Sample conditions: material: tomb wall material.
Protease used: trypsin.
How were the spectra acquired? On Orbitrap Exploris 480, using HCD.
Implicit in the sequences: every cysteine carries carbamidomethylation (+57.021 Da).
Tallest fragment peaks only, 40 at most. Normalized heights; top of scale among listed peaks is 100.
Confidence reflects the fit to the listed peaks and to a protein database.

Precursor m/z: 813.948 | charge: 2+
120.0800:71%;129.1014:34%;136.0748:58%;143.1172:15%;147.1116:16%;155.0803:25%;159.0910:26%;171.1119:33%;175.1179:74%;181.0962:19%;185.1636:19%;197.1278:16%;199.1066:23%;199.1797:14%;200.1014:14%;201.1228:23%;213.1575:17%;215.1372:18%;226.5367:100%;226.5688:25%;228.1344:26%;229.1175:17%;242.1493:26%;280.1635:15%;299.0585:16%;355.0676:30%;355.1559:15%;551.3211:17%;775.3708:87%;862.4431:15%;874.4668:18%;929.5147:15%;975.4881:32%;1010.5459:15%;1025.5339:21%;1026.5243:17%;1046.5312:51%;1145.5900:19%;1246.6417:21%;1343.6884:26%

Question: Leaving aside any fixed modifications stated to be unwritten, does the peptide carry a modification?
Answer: None.

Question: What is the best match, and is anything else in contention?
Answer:
1. LGIPTVATVPWTTDR - 0.99

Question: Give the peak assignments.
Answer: 175.1179 (y(1)), 775.3708 (y(6)), 975.4881 (y(8)), 1046.5312 (y(9)), 1145.5900 (y(10)), 1246.6417 (y(11)), 1343.6884 (y(12)), 171.1119 (b(2)), 143.1172 (a(2)), 159.0910 (imm. W)

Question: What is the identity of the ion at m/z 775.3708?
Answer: The signal at m/z 775.3708 is annotated y(6): the last 6 residues (PWTTDR), charge 1+.